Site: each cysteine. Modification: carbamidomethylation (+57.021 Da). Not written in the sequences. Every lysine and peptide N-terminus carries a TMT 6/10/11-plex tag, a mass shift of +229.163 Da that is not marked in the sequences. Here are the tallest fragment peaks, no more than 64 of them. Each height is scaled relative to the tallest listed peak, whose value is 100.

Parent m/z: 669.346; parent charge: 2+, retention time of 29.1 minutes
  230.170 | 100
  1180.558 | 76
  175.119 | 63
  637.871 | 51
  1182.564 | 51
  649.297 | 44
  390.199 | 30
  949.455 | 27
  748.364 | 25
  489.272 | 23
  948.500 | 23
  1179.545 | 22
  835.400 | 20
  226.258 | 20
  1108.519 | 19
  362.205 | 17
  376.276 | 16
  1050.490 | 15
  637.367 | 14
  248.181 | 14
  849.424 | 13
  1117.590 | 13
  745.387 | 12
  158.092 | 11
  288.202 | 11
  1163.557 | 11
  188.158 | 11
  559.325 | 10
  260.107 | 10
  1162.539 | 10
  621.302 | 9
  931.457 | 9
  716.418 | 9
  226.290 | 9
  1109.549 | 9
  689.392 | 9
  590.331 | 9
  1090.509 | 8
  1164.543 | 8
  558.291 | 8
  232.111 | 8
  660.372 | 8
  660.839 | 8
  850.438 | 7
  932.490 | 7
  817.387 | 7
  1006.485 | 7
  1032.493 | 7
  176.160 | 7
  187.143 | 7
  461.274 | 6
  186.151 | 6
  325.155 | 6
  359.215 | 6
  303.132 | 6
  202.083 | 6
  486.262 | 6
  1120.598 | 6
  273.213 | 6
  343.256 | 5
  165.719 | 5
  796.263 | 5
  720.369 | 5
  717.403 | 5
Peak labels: y(1) +R at 175.119 | y(2) +I at 288.202 | y(5) +SNT at 590.331 | y(6) +V at 689.392 | y(7) +C at 849.424 | y(8) +V at 948.500 | b(1) +C at 390.199 | b(2) +V at 489.272 | b(3) +C at 649.297 | b(4) +V at 748.364 | b(5) +S at 835.400 | b(6) +N at 949.455 | b(7) +T at 1050.490 | b(8) +I at 1163.557 | y(1)-NH3 at 158.092 | y(4)-NH3 at 486.262 | y(8)-NH3 at 931.457 | b(5)-H2O at 817.387 | b(7)-H2O at 1032.493 | a(1) at 362.205 | a(2) at 461.274 | a(3) at 621.302 | a(4) at 720.369 | p-NH3 2+ at 660.839 | internal-SNT at 303.132 | tag ion at 230.170
Ranking: {"CVCVSNTIR": "99%"}
Elemental formula: C51[13C]4H97N16[15N]O17S2
Monoisotopic mass: 1336.6794 Da
Matched intensity: 50%
Bond coverage: 8 of 8
Organism: Homo sapiens
Precursor neutral mass: 1336.677 Da
Order taken from the database: none

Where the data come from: The analysed material came from Homo sapiens. Experimental condition: strain: SaOS-2; material: osteosarcoma cells; tmt mix: MST4 overexpression and empty vector control, three replicates each. Enzyme: trypsin. Note that the data were acquired on Orbitrap Fusion with HCD fragmentation.